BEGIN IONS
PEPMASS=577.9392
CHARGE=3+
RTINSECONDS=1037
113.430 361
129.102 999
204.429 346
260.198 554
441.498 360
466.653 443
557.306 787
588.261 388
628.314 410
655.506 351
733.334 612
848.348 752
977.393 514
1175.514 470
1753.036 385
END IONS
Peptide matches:
1. KAQQTPTEDDNEDLK (90%)
Chemical formula: C70H114N20O31 | Theoretical neutral mass: 1730.7959 Da | Precursor error: -0.1 ppm | Intensity explained: 66% | Bonds covered: 5 of 14 | Protein's organism: Mus musculus | Order not fixed by the main ion series: K1-T5, P6-T7, D10-D13, L14-K15
Interpreted peaks: {"129.10": "y1-H2O", "260.20": "y2", "557.31": "b5", "588.26": "y10²⁺", "733.33": "y6", "848.35": "y7", "977.39": "y8", "1175.51": "y10"}

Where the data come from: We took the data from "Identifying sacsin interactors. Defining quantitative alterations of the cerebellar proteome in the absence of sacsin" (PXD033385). Organisms in this study: Homo sapiens and Mus musculus. Protein digestion was performed with trypsin. Fragmentation was carried out by HCD.